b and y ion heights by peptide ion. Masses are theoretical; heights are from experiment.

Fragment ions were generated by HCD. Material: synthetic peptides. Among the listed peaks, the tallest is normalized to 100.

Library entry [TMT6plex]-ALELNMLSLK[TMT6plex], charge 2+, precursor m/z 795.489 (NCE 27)
301.2073	63	b1+
376.2757	94	y1+
414.2914	51	b2+
489.3598	36	y2+
543.3340	100	b3+
576.3918	89	y3+
656.4180	58	b4+
689.4759	49	y4+
770.4610	55	b5+
820.5164	37	y5+
901.5015	54	b6+
934.5593	68	y6+
1014.5855	62	b7+
1047.6433	72	y7+
1101.6176	41	b8+
1176.6859	47	y8+
1214.7017	25	b9+
1289.7700	45	y9+

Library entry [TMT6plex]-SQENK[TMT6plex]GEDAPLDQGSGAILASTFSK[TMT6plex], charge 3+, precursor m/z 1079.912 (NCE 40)
317.2022	11	b1+
376.2757	24	y1+
445.2608	9	b2+
463.3078	32	y2+
523.3057	5	b5++
551.8165	6	b6++
574.3034	14	b3+
610.3762	22	y3+
616.3378	10	b7++
673.8513	100	b8++
688.3463	10	b4+
709.3698	24	b9++
711.4238	17	y4+
757.8962	10	b10++
798.4559	29	y5+
805.9330	1	y14++
814.4382	7	b11++
862.4750	1	y15++
869.4930	31	y6+
871.9517	36	b12++
935.9810	6	b13++
946.5200	2	y17++
964.4917	4	b14++
982.5771	24	y7+
1008.0078	3	b15++
1036.5184	7	b16++
1045.6042	6	b5+
1072.0370	5	b17++
1095.6611	7	y8+
1102.6257	3	b6+
1128.5791	1	b18++
1166.6982	2	y9+
1223.7197	4	y10+
1231.6683	5	b7+
1310.7517	2	y11+
1346.6952	32	b8+
1367.7732	3	y12+
1417.7323	8	b9+
1495.8318	2	y13+
1514.7852	1	b10+
1610.8588	1	y14+
1627.8691	1	b11+
1742.8961	3	b12+

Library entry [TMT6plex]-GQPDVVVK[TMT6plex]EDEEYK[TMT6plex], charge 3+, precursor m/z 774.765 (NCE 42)
287.1917	74	b1+
376.2757	39	y1+
415.2502	88	b2+
512.3030	2	b3+
539.3391	31	y2+
627.3300	100	b4+
641.4002	4	b8++
668.3817	13	y3+
699.8795	4	y7++
705.9215	2	b9++
726.3984	31	b5+
749.4137	5	y8++
763.4349	9	b10++
797.4243	23	y4+
798.9479	2	y9++
825.4668	27	b6+
827.9562	4	b11++
848.4821	5	y10++
892.4775	2	b12++
912.4512	11	y5+
924.5352	10	b7+
954.5220	4	y12++
1041.4938	8	y6+
1398.7517	4	y7+

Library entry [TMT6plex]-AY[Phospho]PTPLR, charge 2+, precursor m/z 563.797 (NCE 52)
175.1190	100	y1+
288.2030	4	y2+
301.2073	82	b1+
385.2558	32	y3+
486.3035	2	y4+
544.2370	69	b2+
583.3562	10	y5+
641.2897	5	b3+
742.3374	4	b4+

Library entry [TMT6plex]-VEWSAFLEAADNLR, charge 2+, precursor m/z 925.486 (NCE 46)
175.1190	97	y1+
288.2030	20	y2+
329.2386	78	b1+
402.2459	78	y3+
458.2812	100	b2+
517.2729	49	y4+
644.3605	26	b3+
659.3471	27	y6+
731.3926	51	b4+
788.3897	6	y7+
802.4297	73	b5+
901.4738	5	y8+
949.4981	37	b6+
1048.5422	4	y9+
1062.5822	6	b7+
1119.5793	4	y10+
1191.6248	5	b8+
1206.6113	6	y11+
1392.6907	4	y12+
1521.7333	2	y13+

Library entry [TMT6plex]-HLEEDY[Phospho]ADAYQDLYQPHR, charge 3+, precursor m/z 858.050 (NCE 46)
175.1190	50	y1+
184.1182	4	b1++
240.6602	4	b2++
305.1815	21	b3++
312.1779	7	y2+
367.2291	100	b1+
369.7028	12	b4++
409.2306	47	y3+
427.2163	46	b5++
480.3132	41	b2+
537.2892	6	y4+
548.7311	15	b6++
584.2497	2	b7++
609.3558	34	b3+
641.7632	4	b8++
700.3525	12	y5+
738.3984	13	b4+
813.4366	15	y6+
853.4253	38	b5+
928.4636	6	y7+
1056.5221	3	y8+
1096.4550	3	b6+
1167.4921	1	b7+
1282.5190	5	b8+

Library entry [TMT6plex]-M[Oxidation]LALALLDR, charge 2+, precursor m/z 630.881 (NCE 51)
175.1190	100	y1+
290.1459	8	y2+
294.1792	2	y5++
377.2056	6	b1+
403.2299	6	y3+
490.2897	5	b2+
516.3140	4	y4+
561.3268	7	b3+
587.3511	6	y5+
674.4108	5	b4+
700.4352	4	y6+
745.4479	2	b5+
771.4723	9	y7+
884.5564	5	y8+

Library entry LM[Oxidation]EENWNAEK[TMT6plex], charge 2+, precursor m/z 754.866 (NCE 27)
261.1267	50	b2+
376.2757	64	y1+
390.1693	21	b3+
505.3183	57	y2+
519.2119	14	b4+
576.3555	57	y3+
633.2549	14	b5+
690.3984	100	y4+
819.3342	7	b6+
876.4777	36	y5+
990.5206	29	y6+
1119.5632	7	y7+
1248.6058	14	y8+